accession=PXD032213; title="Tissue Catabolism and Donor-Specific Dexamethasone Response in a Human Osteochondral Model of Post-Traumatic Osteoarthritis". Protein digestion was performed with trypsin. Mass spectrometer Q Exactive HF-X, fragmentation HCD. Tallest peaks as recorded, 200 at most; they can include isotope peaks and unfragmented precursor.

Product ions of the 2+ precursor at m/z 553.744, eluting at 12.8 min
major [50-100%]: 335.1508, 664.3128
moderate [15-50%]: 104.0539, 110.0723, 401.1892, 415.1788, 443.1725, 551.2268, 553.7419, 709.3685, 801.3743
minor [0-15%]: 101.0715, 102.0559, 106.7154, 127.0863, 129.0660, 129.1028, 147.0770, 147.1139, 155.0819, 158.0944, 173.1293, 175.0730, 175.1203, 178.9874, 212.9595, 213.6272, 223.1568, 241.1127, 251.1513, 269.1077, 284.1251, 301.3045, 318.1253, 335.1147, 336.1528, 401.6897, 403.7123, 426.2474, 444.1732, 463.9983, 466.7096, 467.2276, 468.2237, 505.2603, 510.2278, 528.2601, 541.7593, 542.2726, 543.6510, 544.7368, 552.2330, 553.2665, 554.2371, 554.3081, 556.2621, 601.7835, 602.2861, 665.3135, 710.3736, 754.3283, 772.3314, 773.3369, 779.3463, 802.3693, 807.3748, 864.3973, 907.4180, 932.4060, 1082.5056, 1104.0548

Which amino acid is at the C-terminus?
R, arginine.

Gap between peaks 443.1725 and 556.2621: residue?
The two peaks differ by 113.0896; this matches leucine or isoleucine (L/I), residue mass 113.0841.

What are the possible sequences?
{"SSMHITDC(cam)R": "99%"}

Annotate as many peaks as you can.
* 175.1203 = y1
* 335.1508 = y2
* 551.2268 = y4
* 664.3128 = y5
* 801.3743 = y6
* 401.1892 = y6 2+
* 932.4060 = y7
* 466.7096 = y7 2+
* 510.2278 = y8 2+
* 175.0730 = b2
* 443.1725 = b4
* 556.2621 = b5
* 772.3314 = b7
* 158.0944 = y1-NH3
* 318.1253 = y2-NH3
* 754.3283 = b7-H2O
* 147.0770 = a2
* 415.1788 = a4
* 528.2601 = a5
* 544.7368 = precursor-H2O 2+
* 553.7419 = precursor 2+
* 223.1568 = internal HI-CO
* 241.1127 = internal MH-CO
* 251.1513 = internal HI
* 269.1077 = internal MH
* 467.2276 = internal HITD
* 104.0539 = immonium M
* 110.0723 = immonium H
* 336.1528 = y2 isotope
* 401.6897 = y6 2+ isotope
* 444.1732 = b4 isotope
* 552.2330 = y4 isotope
* 665.3135 = y5 isotope
* 773.3369 = b7 isotope

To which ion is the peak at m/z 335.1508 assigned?
The peak at m/z 335.1508 is y2: the last 2 residues (CR), charge 1+.

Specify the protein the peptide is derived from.
Ribonuclease pancreatic (RNASE1, P07998), residues 105 to 113.

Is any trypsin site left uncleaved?
No missed cleavages.

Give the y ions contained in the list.
y1, y2, y4, y5, y6, y7 and y8.